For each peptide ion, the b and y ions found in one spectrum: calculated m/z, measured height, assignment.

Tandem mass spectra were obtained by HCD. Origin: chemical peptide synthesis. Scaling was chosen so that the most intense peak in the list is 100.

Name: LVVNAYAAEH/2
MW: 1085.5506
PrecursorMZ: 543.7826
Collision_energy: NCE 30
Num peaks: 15
156.077 27 y1
213.160 100 b2
285.119 15 y2
312.228 9 b3
356.156 23 y3
388.172 3 y7++
426.271 3 b4
427.194 33 y4
437.706 5 y8++
497.308 4 b5
590.257 34 y5
661.294 33 y6
775.337 55 y7
874.405 76 y8
973.474 7 y9

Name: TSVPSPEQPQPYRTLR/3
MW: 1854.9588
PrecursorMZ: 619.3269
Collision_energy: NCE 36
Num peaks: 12
175.119 10 y1
189.087 11 b2
403.238 1 y6++
515.793 15 y8++
579.823 21 y9++
644.344 10 y10++
692.870 56 y11++
736.386 29 y12++
784.913 100 y13++
805.468 2 y6
834.447 5 y14++
1030.579 4 y8

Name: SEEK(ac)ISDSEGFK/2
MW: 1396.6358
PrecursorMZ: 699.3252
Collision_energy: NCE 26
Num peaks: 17
147.113 4 y1
217.082 21 b2
294.181 2 y2
346.124 8 b3
351.203 7 y3
480.245 2 y4
516.230 37 b4
526.767 6 y9++
567.277 10 y5
591.288 15 y10++
629.314 12 b5
682.304 12 y6
716.346 2 b6
769.336 100 y7
882.420 64 y8
1052.526 21 y9
1181.568 16 y10

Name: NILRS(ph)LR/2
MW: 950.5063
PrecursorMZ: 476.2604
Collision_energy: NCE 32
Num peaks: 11
175.119 77 y1
228.134 49 b2
288.203 100 y2
306.155 6 y4++
341.218 7 b3
362.697 18 y5++
455.201 6 y3
497.319 18 b4
611.302 11 y4
664.318 13 b5
724.387 25 y5